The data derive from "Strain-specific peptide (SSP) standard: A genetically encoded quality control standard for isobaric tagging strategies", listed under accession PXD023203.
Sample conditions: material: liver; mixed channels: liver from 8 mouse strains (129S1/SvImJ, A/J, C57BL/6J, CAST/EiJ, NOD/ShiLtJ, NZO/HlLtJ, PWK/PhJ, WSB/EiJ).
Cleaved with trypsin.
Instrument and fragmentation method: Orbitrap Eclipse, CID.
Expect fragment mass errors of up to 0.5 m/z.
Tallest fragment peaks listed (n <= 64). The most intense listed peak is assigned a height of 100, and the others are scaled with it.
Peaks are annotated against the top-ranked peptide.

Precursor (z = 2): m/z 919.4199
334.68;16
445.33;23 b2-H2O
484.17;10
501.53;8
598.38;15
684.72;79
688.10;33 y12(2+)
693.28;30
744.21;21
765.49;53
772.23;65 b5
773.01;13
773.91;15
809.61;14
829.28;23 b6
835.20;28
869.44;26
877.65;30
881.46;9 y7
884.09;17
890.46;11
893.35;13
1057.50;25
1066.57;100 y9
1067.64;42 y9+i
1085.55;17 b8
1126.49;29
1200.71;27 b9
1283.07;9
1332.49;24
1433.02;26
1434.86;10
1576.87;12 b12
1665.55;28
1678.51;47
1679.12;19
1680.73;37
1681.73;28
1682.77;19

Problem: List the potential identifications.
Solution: (tmtpro)-TGPPDGQQDSEC(cam)SR [very strong, 99%]

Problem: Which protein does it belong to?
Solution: Gamma-taxilin (Txlng, Q8BHN1), residues 116 to 129.

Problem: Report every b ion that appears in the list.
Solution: b5, b6, b8, b9 and b12.